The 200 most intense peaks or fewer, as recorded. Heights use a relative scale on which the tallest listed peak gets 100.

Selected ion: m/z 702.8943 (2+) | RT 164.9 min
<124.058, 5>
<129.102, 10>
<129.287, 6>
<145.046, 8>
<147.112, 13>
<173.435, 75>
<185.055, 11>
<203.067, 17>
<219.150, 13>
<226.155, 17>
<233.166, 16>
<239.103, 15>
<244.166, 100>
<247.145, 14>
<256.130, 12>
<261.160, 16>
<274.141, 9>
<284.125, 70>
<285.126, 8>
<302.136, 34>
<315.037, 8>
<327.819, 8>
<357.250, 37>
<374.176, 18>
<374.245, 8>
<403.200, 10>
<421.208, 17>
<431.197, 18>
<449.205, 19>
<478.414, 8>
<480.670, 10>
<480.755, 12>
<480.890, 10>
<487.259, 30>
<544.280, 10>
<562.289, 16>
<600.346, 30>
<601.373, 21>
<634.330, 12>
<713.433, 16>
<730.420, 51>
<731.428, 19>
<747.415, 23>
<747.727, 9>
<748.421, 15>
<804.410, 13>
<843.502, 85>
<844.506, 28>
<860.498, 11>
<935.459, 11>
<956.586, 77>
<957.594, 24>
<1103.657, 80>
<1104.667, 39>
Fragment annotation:
y1 +K: 147.112
y2 +P: 244.166
y3 +L: 357.250
y5 +ML: 601.373
y6 +E: 730.420
y7 +I: 843.502
y8 +L: 956.586
y9 +F: 1103.657
b2 +N[+0.9840]S: 203.067
b3 +V: 302.136
b4 +F: 449.205
b5 +L: 562.289
b7 +IE: 804.410
b8 +M: 935.459
y1-H2O: 129.102
y2-H2O: 226.155
b2-H2O: 185.055
b3-H2O: 284.125
b4-H2O: 431.197
b5-H2O: 544.280
a3: 274.141
a4: 421.208
internal VF-CO: 219.150
internal FL-CO: 233.166
internal VF: 247.145
internal FL: 261.160
internal IEM: 374.176
internal FLI: 374.245
internal LIEM: 487.259
b3-H2O M+1: 285.126
y6 M+1: 731.428
y7 M+1: 844.506
y8 M+1: 957.594
y9 M+1: 1104.667
Peptide candidates:
  N[+0.9840]SVFLIEMLLPK [99%]
Modified residues: deamidation on N1
Molecular formula: C66H109N13O18S
Mass error: +0.4 ppm
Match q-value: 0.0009
Protein: Diamine oxidase [copper-containing] (Aoc1, Q8JZQ5)
Protein's organism: Mus musculus
Observed mass: 1403.774 Da
Order not shown by the fragments: N1-S2

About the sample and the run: In terms of species, the sample is from Mus musculus. Sample conditions: material: placental extracellular vesicles; time: embryonic day 10.5; extract: size exclusion chromatography EVs, gel band. Digested with trypsin. Which instrument? Orbitrap Fusion.